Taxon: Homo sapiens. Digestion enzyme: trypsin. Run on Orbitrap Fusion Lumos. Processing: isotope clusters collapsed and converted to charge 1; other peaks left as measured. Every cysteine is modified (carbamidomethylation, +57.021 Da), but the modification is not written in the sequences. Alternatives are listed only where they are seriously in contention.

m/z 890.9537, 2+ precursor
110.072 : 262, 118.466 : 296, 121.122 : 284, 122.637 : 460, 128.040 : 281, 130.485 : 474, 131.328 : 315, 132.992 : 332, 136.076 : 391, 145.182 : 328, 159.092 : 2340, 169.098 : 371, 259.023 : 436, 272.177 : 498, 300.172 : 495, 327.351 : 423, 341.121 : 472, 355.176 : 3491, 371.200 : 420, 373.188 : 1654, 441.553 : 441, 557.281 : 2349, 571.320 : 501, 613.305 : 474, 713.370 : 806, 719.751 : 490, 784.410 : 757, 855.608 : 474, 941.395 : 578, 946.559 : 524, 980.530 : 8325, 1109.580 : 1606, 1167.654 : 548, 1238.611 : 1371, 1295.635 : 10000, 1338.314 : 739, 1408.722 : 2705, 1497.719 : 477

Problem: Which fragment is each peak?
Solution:
y_3 +SEK[Label:13C(6)15N(2)]: 371.20
y_4 +W: 557.28
y_6 +GV: 713.37
y_7 +A: 784.41
y_9 +PV: 980.53
y_10 +E: 1109.58
y_11 +E: 1238.61
y_12 +G: 1295.64
y_13 +L: 1408.72
b_3 +VSW: 373.19
b_14: 1497.72
b_2-H2O: 169.10
b_3-H2O: 355.18
int. WL-CO: 272.18
int. WL: 300.17
immonium W: 159.09

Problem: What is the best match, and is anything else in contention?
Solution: VSWLGEEPVAGVWSEK[Label:13C(6)15N(2)], near certain, 99%

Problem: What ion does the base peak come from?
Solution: At m/z 1295.635 the ion is y_12, which denotes the last 12 residues (GEEPVAGVWSEK), charge 1+.

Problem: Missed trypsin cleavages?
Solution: No site was missed.

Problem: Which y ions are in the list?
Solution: y3, y4, y6, y7, y9, y10, y11, y12 and y13.